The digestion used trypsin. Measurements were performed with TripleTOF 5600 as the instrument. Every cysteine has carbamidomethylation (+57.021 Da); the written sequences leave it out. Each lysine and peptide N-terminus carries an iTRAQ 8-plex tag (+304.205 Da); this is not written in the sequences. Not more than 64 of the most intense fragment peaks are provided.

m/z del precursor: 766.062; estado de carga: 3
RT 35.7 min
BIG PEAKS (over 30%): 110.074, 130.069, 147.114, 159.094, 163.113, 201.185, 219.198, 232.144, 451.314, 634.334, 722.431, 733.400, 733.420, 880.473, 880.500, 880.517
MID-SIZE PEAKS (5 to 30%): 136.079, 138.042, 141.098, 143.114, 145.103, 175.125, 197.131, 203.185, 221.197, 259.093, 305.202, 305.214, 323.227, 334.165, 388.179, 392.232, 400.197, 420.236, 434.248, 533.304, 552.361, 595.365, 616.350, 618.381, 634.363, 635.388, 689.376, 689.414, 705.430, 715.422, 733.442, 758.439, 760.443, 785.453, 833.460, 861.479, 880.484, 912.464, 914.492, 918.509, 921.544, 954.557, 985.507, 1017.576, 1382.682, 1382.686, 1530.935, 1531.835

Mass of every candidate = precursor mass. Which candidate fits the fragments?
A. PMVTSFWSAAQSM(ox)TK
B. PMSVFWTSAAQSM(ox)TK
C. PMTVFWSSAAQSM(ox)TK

Which one? C, PMTVFWSSAAQSM(ox)TK. b and y ion matches: 6 for A, 5 for B and 8 for C.

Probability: 99%
Identified fragments: W immonium = 159.094, whole tag = 305.214, y1 = 451.314, b2 = 533.304, y2 = 552.361, b3-18 = 616.350, b3 = 634.363, b4-18 = 715.422, y4-64 = 722.431, b4 = 733.420, b5 = 880.484, y5 = 914.492, y6 = 985.507, b10 = 1382.686